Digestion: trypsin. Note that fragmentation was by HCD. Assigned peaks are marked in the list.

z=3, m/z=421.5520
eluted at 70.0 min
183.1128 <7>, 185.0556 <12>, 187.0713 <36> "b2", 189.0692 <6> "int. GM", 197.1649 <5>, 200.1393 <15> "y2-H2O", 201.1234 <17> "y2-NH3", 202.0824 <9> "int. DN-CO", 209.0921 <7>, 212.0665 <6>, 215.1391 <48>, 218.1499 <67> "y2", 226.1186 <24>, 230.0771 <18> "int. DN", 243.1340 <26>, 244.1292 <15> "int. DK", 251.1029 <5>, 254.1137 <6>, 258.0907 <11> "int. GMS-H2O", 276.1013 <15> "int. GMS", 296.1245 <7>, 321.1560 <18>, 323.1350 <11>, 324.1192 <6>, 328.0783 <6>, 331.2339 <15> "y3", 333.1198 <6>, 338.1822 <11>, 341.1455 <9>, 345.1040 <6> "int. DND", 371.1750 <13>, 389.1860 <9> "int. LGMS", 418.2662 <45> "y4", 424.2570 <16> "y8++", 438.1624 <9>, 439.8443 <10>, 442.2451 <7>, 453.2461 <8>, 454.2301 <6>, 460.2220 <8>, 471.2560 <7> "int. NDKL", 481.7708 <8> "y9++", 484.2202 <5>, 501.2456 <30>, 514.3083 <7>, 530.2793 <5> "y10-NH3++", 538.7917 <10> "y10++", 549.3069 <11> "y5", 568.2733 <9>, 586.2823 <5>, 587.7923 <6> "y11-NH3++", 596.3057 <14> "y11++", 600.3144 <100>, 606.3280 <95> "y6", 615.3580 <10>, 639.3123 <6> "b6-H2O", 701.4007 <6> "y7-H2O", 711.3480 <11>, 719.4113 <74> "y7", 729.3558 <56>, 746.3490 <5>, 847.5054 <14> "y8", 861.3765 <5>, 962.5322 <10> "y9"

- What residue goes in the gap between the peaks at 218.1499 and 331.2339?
  A gap of 113.0840 fits leucine or isoleucine (L/I), residue mass 113.0841.

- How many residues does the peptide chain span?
  The peptide is 12 residues long.

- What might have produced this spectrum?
  ADNDKLGMSLAK [99%]

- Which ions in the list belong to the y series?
  y2, y3, y4, y5, y6, y7, y8, y9, y10 and y11.

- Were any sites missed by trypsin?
  Cleavage did not occur after K5; the total is 1.

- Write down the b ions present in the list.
  b2.